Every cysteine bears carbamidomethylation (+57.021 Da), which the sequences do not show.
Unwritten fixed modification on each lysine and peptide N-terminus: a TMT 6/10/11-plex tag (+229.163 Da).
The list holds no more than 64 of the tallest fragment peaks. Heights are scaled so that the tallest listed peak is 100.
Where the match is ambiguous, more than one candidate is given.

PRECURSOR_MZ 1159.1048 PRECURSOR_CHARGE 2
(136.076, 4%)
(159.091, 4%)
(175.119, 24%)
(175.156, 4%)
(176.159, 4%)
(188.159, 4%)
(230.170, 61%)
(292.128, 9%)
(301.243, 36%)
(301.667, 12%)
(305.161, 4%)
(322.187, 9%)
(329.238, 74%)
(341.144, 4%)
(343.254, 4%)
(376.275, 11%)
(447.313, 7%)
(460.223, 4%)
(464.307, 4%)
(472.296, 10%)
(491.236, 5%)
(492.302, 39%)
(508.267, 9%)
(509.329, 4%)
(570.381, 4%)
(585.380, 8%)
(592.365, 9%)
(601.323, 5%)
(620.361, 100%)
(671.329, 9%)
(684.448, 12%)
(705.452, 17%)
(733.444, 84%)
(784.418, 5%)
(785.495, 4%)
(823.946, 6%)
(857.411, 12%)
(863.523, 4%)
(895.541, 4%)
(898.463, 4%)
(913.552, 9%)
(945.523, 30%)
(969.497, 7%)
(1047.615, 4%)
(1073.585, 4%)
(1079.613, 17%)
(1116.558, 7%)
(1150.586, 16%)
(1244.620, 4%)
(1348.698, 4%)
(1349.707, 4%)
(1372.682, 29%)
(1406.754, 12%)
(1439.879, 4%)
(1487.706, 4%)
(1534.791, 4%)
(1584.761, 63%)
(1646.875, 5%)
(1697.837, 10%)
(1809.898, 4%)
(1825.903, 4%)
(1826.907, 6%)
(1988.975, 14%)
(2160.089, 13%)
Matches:
1. VYQLPDQQFANLYWFR, 99%
Mods: only the fixed ones | Calculated mass: 2316.1894 Da | Error: +2.4 ppm | Bond coverage: 15 of 15 | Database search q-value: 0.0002 | Precursor neutral mass: 2316.195 Da | Residues the ladder does not order: none
Ions assigned:
m/z 136.076: imm. Y
m/z 159.091: imm. W
m/z 175.119: y1
m/z 230.170: tag ion
m/z 292.128: int. YQ
m/z 301.243: a1
m/z 305.161: y2-NH3
m/z 322.187: y2
m/z 329.238: b1
m/z 341.144: int. PDQ
m/z 464.307: a2
m/z 491.236: y3-NH3
m/z 492.302: b2
m/z 508.267: y3
m/z 592.365: a3
m/z 620.361: b3
m/z 671.329: y4
m/z 705.452: a4
m/z 733.444: b4
m/z 784.418: y5
m/z 898.463: y6
m/z 945.523: b6
m/z 969.497: y7
m/z 1073.585: b7
m/z 1116.558: y8
m/z 1150.586: parent-NH3^2
m/z 1244.620: y9
m/z 1348.698: b9
m/z 1349.707: b9 M+1
m/z 1372.682: y10
m/z 1487.706: y11
m/z 1584.761: y12
m/z 1646.875: b12
m/z 1697.837: y13
m/z 1825.903: y14
m/z 1826.907: y14 M+1
m/z 1988.975: y15

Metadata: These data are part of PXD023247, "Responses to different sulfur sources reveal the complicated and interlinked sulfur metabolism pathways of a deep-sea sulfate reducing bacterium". Species of origin: Oceanidesulfovibrio marinus. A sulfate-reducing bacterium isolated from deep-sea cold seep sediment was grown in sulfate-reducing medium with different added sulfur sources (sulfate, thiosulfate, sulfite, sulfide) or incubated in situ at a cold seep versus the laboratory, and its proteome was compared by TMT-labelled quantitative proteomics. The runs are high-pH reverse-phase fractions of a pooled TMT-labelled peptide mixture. Conditions of this sample: run type: fraction series; strain: CS1; material: cells. Proteins were digested with trypsin. Acquired on Q Exactive Plus with HCD.